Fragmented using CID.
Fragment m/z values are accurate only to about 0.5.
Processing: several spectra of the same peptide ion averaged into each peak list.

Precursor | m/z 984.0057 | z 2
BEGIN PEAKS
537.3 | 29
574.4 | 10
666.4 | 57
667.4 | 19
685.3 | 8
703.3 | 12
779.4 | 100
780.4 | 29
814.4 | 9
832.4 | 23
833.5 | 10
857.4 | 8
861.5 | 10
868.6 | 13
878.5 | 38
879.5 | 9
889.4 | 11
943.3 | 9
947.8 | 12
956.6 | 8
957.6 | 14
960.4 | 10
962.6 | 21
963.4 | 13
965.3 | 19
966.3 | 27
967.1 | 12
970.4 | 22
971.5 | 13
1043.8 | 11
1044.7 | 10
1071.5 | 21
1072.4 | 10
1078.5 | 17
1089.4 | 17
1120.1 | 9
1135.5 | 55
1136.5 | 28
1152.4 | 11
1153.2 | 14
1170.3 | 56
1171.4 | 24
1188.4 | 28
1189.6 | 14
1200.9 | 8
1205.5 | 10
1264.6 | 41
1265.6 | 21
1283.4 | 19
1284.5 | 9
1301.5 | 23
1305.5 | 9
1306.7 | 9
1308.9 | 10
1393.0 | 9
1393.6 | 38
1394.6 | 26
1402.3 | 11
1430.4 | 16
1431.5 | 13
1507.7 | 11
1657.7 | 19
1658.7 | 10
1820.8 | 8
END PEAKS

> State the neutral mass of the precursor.
The expression (m/z − 1.00728) × 2 evaluates to 1965.997 Da.

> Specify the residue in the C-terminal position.
K (lysine).

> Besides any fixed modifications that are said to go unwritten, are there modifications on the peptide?
Nope.

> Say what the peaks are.
537.3 is y4 | 666.4 is y5 | 779.4 is y6 | 878.5 is y7 | 1078.5 is y9 | 1135.5 is y10 | 1264.6 is y11 | 1393.6 is y12 | 574.4 is b5 | 703.3 is b6 | 832.4 is b7 | 889.4 is b8 | 1089.4 is b10 | 1188.4 is b11 | 1301.5 is b12 | 1657.7 is b15 | 1820.8 is b16 | 685.3 is b6-H2O | 814.4 is b7-H2O | 970.4 is b9-H2O | 1071.5 is b10-H2O | 667.4 is y5 13C | 780.4 is y6 13C | 833.5 is b7 13C | 879.5 is y7 13C | 971.5 is b9-H2O 13C | 1072.4 is b10-H2O 13C | 1136.5 is y10 13C | 1189.6 is b11 13C | 1265.6 is y11 13C | 1394.6 is y12 13C | 1658.7 is b15 13C

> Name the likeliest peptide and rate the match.
MTDLLEEGVTVIENIYK
Conf.: 99%

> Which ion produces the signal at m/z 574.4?
The peak at m/z 574.4 belongs to b5, i.e. the first 5 residues (MTDLL), charge 1+.

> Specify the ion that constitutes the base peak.
That's y6 at m/z 779.4, in other words the last 6 residues (IENIYK), charge 1+.

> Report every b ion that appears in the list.
b5, b6, b7, b8, b10, b11, b12, b15 and b16.

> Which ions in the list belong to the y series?
y4, y5, y6, y7, y9, y10, y11 and y12.